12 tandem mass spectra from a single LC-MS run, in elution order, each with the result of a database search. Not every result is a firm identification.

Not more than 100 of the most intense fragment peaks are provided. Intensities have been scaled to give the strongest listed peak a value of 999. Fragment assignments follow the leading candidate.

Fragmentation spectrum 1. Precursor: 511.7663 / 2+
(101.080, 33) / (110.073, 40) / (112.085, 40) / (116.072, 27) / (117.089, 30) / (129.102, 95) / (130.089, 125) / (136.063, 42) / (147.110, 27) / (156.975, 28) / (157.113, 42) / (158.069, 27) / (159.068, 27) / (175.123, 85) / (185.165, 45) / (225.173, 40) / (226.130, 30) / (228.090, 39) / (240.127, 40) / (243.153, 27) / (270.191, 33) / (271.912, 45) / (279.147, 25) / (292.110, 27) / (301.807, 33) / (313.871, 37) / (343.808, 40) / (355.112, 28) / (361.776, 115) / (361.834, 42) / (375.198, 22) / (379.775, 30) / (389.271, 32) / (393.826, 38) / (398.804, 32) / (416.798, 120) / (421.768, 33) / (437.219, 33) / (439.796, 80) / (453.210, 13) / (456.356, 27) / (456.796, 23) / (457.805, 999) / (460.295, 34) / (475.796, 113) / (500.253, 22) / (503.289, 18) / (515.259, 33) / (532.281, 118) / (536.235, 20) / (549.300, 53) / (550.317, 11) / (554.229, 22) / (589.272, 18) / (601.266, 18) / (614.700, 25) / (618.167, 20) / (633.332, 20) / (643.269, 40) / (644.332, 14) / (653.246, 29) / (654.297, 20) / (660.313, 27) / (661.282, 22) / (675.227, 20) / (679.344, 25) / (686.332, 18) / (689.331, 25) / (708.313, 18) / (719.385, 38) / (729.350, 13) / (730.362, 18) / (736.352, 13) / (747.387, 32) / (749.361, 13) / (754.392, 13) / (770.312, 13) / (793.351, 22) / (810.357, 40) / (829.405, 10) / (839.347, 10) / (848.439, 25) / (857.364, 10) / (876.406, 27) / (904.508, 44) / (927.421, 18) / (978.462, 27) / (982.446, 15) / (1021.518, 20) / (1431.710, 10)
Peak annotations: 112.085: R-NH3 immonium; 129.102: y1-H2O; 147.110: y1; 270.191: b2; 515.259: b4-NH3; 532.281: b4; 729.350: b6-H2O; 876.406: b7
Shortlist:
* RIFDQSEK, probability 0.90
Matched intensity: 10%
Bond coverage: 3 of 7
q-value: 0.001
Protein's organism: Corynebacterium glutamicum
Order taken from the database: R1-I2, F3-D4, Q5-E7

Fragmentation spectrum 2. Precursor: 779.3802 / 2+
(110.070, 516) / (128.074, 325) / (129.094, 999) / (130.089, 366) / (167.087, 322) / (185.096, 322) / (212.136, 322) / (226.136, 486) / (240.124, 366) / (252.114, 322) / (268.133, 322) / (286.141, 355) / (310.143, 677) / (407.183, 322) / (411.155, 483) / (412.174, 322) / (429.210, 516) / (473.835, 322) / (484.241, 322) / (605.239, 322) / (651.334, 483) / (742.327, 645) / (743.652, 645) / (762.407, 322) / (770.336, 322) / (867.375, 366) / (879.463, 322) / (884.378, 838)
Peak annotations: 110.070: H immonium; 130.089: y1-NH3; 770.336: b7; 884.378: b8
Shortlist:
* (+42.01)-TTTTADHNISAQQK, probability 0.60

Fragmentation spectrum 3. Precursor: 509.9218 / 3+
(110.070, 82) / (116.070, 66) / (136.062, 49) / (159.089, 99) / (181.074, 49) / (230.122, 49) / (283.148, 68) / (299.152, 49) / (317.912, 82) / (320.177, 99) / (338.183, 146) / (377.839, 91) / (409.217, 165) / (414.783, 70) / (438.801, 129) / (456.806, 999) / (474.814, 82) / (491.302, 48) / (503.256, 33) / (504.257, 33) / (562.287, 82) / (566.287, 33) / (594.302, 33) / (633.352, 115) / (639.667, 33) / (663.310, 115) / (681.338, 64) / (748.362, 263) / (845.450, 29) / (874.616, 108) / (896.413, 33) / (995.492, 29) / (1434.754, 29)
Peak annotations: 110.070: H immonium; 320.177: b3-H2O; 338.183: b3; 409.217: b4; 562.287: y5; 594.302: b6; 663.310: b7-H2O; 681.338: b7; 748.362: y7
Shortlist:
* SIHAGQSVDAQTSAR, probability 0.90
Matched intensity: 30%
Bond coverage: 6 of 14
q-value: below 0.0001
Protein's organism: Corynebacterium glutamicum
Order taken from the database: S1-H3, G5-Q6, D9-A10, Q11-R15

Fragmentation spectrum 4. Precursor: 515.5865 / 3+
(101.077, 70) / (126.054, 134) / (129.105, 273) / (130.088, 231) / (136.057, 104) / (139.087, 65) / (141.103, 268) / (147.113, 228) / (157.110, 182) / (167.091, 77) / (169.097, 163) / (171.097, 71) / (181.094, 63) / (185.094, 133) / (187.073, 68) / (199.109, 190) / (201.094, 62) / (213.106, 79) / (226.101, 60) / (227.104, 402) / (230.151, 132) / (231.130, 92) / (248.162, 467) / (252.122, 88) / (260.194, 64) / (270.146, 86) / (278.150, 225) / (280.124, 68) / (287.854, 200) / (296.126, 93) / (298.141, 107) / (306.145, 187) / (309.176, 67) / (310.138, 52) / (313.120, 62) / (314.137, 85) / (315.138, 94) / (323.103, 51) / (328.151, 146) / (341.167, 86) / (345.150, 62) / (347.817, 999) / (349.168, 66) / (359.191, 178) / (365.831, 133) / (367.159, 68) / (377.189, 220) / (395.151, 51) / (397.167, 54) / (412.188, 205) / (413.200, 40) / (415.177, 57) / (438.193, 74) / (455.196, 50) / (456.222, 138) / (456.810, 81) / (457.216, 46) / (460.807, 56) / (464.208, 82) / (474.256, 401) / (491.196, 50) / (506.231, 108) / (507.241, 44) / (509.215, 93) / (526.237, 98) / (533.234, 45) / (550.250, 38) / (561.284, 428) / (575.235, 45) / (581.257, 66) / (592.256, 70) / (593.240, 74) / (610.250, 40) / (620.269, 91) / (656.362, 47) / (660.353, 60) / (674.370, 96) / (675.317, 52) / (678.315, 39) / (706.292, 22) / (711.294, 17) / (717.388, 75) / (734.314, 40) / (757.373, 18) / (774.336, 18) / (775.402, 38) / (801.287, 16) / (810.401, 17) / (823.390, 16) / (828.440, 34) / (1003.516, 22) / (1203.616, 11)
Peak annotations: 130.088: y1-NH3; 147.113: y1; 227.104: b2-H2O; 230.151: y2-H2O; 231.130: y2-NH3; 248.162: y2; 270.146: internal-TPA; 296.126: internal-SPE-H2O; 298.141: internal-PAE; 310.138: internal-PET-H2O; 314.137: internal-SPE; 328.151: internal-PET; 359.191: y3-H2O; 413.200: b4; 474.256: y4; 561.284: y5; 656.362: y6-H2O; 674.370: y6; 1003.516: y9
Shortlist:
* (+42.01)-TTPAENNTLSPETK, probability 0.99
Matched intensity: 32%
Bond coverage: 7 of 13
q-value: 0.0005
Protein's organism: Corynebacterium glutamicum
Order taken from the database: T1-A4, N6-T8, P11-E12

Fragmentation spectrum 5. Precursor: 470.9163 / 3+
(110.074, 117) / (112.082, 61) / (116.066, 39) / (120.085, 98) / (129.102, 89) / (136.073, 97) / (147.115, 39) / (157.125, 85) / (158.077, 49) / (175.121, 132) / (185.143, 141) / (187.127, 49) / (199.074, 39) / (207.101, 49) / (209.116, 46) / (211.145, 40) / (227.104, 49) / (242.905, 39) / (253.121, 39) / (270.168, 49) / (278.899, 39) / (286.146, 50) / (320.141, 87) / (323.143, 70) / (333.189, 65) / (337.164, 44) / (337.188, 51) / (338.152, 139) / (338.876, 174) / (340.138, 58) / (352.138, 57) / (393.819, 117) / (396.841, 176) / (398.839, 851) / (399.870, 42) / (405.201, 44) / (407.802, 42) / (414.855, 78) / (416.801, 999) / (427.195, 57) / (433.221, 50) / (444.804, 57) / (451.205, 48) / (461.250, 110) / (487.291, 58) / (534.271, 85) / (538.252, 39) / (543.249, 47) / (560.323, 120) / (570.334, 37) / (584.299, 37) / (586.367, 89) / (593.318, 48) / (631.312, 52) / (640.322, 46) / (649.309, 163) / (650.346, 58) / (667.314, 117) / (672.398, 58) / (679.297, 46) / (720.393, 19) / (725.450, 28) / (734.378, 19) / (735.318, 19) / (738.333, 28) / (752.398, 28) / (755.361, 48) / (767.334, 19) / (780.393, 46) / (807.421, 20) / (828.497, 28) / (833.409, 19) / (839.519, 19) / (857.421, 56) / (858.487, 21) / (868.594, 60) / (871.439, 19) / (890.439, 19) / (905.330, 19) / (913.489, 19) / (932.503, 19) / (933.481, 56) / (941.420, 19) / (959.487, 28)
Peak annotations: 110.074: H immonium; 175.121: y1; 320.141: b3-H2O; 333.189: y3; 338.152: b3; 433.221: b4-H2O; 461.250: y4; 534.271: b5-H2O; 560.323: y5; 649.309: b6-H2O; 667.314: b6; 780.393: b7; 833.409: b8-H2O; 932.503: b9-H2O
Shortlist:
* EAHLTDIAVQGTR, probability 0.99
Matched intensity: 19%
Bond coverage: 7 of 12
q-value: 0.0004
Protein's organism: Corynebacterium glutamicum
Order taken from the database: E1-H3, L4-D6, G11-T12

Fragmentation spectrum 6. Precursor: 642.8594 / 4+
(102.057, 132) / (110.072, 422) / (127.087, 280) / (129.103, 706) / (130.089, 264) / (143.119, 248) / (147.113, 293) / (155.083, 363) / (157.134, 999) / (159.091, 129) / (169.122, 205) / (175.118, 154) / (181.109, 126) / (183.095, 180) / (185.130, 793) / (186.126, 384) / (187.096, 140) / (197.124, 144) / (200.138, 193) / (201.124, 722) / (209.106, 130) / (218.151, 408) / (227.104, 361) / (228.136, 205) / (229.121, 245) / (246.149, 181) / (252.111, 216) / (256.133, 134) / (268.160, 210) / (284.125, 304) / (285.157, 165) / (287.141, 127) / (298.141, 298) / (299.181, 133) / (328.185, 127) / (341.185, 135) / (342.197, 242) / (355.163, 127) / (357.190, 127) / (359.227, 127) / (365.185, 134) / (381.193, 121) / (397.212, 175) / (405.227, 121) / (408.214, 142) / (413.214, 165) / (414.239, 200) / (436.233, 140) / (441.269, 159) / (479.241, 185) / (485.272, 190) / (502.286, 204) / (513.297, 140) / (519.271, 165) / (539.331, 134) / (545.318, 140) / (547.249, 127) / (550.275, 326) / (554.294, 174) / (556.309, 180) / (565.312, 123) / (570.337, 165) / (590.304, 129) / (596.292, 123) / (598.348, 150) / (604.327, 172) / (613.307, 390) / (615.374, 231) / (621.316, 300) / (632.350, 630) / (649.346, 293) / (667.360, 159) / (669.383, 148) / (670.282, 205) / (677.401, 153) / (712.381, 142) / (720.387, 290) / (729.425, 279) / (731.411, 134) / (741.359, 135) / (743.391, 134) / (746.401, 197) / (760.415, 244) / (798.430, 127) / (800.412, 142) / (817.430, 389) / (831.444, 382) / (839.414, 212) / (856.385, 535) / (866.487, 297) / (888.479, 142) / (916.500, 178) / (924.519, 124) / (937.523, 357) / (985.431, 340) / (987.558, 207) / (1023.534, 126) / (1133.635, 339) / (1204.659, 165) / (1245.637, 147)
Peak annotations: 110.072: H immonium; 129.103: y1-H2O; 147.113: y1; 157.134: a2; 185.130: b2; 200.138: y2-H2O; 201.124: y2-NH3; 218.151: y2; 228.136: internal-AVG; 284.125: internal-GPE; 285.157: internal-NAV; 298.141: internal-PEA; 355.163: internal-GPEA; 405.227: internal-PVAH; 413.214: internal-NINA; 436.233: internal-AHNI; 485.272: y5-NH3; 519.271: internal-PVAHN; 554.294: internal-PEAAGK; 598.348: y6-NH3; 615.374: y6; 667.360: y13(2+); 729.425: y7; 743.391: y22(3+); 866.487: y8; 937.523: y9; 1133.635: y11; 1204.659: y12
Shortlist:
* IAVGPEAAGKIDIEAPVAHNINAVAK, probability 0.90
Matched intensity: 37%
Bond coverage: 11 of 25
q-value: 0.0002
Protein's organism: Corynebacterium glutamicum
Order taken from the database: I1-A2, V3-G4, P5-I13, P16-V17, I21-V24
Probable second peptide in the scan: GRNLGDAGDELAQSWIAR (3+), giving 175.118: y1; 545.318: y4; 613.307: b6; 632.350: y5; 741.359: b8; 760.415: y6; 831.444: y7; 856.385: b9; 985.431: b10

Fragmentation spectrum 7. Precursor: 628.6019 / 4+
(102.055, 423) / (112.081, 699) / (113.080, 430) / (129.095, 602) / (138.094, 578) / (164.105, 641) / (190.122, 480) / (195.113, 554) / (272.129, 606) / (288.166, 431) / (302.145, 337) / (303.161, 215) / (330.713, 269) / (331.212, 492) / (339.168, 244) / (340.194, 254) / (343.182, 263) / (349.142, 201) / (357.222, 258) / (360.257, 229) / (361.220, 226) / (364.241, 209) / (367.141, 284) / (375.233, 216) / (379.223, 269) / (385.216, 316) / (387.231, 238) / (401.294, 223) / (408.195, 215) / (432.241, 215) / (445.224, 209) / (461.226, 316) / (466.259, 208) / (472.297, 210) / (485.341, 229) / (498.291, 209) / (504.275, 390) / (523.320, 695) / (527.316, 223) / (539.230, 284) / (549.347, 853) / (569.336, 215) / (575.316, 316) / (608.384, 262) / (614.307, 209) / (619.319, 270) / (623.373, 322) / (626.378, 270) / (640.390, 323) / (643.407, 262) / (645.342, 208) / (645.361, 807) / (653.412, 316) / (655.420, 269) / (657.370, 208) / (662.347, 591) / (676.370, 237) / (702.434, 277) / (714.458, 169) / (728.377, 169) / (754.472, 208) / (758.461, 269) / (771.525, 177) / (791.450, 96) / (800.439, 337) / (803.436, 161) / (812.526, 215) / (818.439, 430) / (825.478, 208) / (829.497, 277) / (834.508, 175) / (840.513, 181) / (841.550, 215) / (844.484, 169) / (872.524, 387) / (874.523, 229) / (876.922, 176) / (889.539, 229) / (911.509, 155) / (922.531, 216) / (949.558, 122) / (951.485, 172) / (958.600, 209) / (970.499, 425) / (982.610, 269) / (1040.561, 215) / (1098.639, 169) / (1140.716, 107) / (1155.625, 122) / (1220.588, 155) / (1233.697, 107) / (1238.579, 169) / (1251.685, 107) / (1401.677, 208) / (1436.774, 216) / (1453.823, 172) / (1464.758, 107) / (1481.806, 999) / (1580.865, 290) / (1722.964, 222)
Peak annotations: 102.055: E immonium; 288.166: y5(2+); 357.222: y3-H2O; 375.233: y3; 466.259: y9(2+); 504.275: y4; 569.336: b5; 575.316: y5; 640.390: b6; 662.347: y6; 800.439: y8-H2O; 818.439: y8; 1040.561: b10; 1453.823: y14-H2O; 1464.758: b14-NH3; 1481.806: b14; 1580.865: b15
Shortlist:
* ILREGAISAERVGEVLGVSAESLR, probability 0.90
Matched intensity: 20%
Bond coverage: 10 of 23
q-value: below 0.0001
Protein's organism: Corynebacterium glutamicum
Order taken from the database: I1-G5, I7-E10, R11-E14, G17-V18, S22-R24

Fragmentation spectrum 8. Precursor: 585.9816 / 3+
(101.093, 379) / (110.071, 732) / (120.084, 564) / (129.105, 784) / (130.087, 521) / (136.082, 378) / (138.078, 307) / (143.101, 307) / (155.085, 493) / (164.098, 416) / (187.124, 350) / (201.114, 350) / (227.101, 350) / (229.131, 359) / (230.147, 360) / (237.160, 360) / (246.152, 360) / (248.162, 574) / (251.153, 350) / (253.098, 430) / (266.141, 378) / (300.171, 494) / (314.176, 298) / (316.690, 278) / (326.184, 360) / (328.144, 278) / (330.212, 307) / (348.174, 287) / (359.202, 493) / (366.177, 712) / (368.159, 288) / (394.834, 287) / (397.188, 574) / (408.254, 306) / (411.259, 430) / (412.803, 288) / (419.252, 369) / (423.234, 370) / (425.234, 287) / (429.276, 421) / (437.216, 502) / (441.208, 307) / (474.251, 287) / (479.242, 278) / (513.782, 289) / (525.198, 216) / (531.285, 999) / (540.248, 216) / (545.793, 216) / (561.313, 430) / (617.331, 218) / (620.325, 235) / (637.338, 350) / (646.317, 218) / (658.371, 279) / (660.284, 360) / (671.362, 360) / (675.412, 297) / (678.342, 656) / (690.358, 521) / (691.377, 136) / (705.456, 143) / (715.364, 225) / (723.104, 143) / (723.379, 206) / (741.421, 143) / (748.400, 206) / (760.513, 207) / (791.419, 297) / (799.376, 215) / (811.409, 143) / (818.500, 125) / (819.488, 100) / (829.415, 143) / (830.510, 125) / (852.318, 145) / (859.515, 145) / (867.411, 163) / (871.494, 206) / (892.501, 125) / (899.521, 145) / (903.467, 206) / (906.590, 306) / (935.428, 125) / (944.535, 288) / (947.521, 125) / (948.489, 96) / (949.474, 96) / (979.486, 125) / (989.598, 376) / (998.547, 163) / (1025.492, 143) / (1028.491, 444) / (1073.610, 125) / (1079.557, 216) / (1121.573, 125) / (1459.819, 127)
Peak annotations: 110.071: H immonium; 120.084: F immonium; 130.087: y1-NH3; 230.147: y2-H2O; 248.162: y2; 266.141: y5(2+); 366.177: internal-LDH; 474.251: y4; 531.285: y5; 637.338: b6; 678.342: y6; 690.358: b13(2+); 791.419: y7; 948.489: b9-NH3
Shortlist:
* GTLDHLAKELFGPETK, probability 0.90
Matched intensity: 23%
Bond coverage: 7 of 15
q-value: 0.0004
Protein's organism: Corynebacterium glutamicum
Order taken from the database: G1-L6, A7-E9, T15-K16

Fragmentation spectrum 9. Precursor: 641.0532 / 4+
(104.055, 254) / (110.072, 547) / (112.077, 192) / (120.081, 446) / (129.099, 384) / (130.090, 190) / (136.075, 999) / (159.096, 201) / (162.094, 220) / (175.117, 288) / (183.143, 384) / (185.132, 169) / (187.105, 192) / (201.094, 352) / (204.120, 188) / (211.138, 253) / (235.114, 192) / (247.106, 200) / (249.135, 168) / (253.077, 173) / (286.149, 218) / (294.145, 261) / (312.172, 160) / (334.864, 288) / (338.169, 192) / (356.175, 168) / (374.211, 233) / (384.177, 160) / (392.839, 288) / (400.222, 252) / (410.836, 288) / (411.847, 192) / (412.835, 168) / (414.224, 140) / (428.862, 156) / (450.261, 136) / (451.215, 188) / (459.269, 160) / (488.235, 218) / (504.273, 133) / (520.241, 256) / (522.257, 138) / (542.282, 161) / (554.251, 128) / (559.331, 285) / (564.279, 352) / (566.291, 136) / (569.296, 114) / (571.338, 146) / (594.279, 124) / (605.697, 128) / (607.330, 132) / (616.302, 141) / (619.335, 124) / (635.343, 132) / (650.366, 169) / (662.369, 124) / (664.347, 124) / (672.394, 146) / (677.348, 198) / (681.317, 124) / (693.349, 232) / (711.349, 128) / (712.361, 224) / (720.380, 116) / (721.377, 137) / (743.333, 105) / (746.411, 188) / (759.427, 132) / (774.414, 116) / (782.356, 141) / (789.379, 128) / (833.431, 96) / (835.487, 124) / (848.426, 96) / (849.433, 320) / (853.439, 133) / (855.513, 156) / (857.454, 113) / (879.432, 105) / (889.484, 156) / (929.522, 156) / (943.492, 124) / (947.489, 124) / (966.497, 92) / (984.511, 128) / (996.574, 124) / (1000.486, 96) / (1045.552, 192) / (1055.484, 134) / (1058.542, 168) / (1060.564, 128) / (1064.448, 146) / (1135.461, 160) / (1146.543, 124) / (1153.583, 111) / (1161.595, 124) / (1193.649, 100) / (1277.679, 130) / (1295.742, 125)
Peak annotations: 104.055: M immonium; 110.072: H immonium; 120.081: F immonium; 136.075: Y immonium; 175.117: y1; 356.175: y5(2+); 564.279: y4; 594.279: b5; 693.349: y5-H2O; 711.349: y5; 743.333: b14-H2O(2+); 943.492: y7-H2O; 1058.542: y8
Shortlist:
* MDIPHFAPTGGEYSPLHFPEYR, probability 0.60

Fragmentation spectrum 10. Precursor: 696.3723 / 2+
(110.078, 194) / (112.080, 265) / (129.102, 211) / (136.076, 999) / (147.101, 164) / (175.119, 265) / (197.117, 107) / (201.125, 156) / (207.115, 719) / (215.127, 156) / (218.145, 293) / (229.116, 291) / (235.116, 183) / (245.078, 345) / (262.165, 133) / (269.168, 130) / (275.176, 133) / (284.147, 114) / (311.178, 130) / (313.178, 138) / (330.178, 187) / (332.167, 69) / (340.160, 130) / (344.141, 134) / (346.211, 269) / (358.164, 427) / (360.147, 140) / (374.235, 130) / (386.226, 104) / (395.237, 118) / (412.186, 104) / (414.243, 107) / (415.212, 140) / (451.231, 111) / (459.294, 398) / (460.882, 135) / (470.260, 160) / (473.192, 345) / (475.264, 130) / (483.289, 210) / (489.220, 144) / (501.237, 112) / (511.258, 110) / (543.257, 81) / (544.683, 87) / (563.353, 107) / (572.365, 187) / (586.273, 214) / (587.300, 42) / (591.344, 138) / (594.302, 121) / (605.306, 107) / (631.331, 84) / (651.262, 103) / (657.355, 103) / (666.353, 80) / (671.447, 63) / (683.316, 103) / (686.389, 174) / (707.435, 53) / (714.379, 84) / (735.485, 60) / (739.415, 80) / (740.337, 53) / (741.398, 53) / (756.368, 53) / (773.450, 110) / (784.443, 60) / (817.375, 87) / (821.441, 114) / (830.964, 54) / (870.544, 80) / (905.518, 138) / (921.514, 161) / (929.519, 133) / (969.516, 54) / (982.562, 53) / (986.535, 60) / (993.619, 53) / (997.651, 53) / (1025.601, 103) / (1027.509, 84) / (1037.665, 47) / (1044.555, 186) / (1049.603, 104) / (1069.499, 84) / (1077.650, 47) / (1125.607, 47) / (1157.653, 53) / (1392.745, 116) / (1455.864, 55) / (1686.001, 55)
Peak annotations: 129.102: y1-H2O; 136.076: Y immonium; 201.125: y2-NH3; 207.115: a2; 330.178: b3-H2O; 346.211: y4; 358.164: internal-IDE; 459.294: y5; 572.365: y6; 929.519: y9; 1044.555: y10; 1157.653: y11
Shortlist:
* AYLDIDEIIGAAK, probability 0.99
Matched intensity: 29%
Bond coverage: 6 of 12
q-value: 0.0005
Protein's organism: Corynebacterium glutamicum
Order taken from the database: A1-Y2, I5-E7, G10-K13

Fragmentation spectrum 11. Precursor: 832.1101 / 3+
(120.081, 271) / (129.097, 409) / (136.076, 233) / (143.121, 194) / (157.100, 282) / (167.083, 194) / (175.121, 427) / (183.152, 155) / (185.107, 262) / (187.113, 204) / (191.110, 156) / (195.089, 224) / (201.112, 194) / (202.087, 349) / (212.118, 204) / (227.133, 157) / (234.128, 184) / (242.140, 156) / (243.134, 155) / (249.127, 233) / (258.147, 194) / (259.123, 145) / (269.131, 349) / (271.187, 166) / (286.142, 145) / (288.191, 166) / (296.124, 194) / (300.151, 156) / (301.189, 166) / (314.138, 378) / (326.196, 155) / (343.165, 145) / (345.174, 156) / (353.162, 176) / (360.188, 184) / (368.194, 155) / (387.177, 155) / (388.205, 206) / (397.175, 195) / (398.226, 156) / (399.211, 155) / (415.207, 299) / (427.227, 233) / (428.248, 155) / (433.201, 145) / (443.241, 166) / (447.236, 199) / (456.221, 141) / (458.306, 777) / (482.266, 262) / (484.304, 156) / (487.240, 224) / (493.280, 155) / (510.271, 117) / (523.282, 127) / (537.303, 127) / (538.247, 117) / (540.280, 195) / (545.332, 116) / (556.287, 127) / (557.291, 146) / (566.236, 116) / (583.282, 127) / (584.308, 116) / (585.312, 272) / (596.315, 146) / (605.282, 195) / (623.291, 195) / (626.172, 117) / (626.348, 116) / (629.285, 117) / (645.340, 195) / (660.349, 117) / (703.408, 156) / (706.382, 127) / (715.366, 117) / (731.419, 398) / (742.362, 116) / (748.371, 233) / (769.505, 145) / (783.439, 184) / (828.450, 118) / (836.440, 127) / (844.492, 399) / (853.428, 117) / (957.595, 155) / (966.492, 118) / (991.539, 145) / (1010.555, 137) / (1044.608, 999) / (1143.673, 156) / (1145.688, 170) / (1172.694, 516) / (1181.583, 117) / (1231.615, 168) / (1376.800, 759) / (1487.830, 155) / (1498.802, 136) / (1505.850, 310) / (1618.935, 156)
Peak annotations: 120.081: F immonium; 175.121: y1; 286.142: internal-TPS; 296.124: internal-PSE-H2O; 314.138: internal-PSE; 458.306: y4; 660.349: b6; 731.419: y7; 844.492: y8; 957.595: y9; 1044.608: y10; 1172.694: y11; 1376.800: y13; 1487.830: y14-H2O; 1505.850: y14; 1618.935: y15
Shortlist:
* ISNFTPSELEGFKSLLASDAVLR, probability 0.90
Matched intensity: 30%
Bond coverage: 11 of 22
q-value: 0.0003
Protein's organism: Corynebacterium glutamicum
Order taken from the database: I1-P6, S7-E8, G11-F12, A17-D19, A20-L22

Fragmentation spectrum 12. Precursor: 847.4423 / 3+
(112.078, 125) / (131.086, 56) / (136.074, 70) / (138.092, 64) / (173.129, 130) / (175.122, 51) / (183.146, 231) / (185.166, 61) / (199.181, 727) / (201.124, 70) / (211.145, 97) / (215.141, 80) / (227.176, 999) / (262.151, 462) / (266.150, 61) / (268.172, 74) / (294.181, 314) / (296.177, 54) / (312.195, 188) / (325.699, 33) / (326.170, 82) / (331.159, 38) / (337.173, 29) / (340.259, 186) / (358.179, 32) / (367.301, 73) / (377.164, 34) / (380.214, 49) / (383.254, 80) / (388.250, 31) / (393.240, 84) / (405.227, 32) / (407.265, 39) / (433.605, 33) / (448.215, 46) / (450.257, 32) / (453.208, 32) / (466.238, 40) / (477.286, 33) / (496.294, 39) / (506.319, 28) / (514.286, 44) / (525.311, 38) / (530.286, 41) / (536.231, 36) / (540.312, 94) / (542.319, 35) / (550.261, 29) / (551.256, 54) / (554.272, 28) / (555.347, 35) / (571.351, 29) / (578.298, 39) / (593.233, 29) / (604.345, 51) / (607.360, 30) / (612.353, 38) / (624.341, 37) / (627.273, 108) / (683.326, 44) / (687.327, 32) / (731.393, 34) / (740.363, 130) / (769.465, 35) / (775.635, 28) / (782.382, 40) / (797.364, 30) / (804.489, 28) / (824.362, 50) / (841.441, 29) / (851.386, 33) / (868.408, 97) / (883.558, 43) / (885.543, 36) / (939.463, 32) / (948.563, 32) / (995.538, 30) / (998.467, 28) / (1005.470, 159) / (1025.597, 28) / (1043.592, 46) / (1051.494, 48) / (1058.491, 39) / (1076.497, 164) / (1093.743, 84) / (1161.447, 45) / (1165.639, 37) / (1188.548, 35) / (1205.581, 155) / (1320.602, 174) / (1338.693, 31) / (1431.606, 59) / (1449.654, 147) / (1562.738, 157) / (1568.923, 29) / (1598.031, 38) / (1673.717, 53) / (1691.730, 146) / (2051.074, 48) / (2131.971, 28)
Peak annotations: 136.074: Y immonium; 173.129: internal-TV-CO; 175.122: y1; 199.181: a2; 201.124: internal-TV; 211.145: internal-PL; 215.141: internal-LT; 227.176: b2; 262.151: y2; 340.259: b3; 627.273: y5; 740.363: y6; 841.441: parent-H2O(3+); 851.386: y7-NH3; 868.408: y7; 1005.470: y8; 1051.494: y18(2+); 1058.491: y9-H2O; 1076.497: y9; 1188.548: y10-NH3; 1320.602: y11; 1431.606: y12-H2O; 1562.738: y13; 1673.717: y14-H2O; 1691.730: y14
Shortlist:
* LILVPLTVELEDEAHQIYSDSR, probability 0.99
Matched intensity: 51%
Bond coverage: 13 of 21
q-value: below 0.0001
Protein's organism: Corynebacterium glutamicum
Order taken from the database: P5-V8, L10-E11, D12-E13, Y18-D20

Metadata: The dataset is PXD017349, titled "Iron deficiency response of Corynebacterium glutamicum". Species of origin: Corynebacterium glutamicum ATCC 13032. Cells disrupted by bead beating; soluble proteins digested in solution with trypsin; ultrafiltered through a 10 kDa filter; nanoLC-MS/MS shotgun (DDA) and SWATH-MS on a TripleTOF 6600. The sample: strain: ATCC 13032; genotype: wild type; material: cells; medium: glucose minimal medium; time: late exponential phase; treatment: regular iron; dose: 36 µM iron. The proteins had been digested by trypsin. Mass spectrometer used: TripleTOF 6600.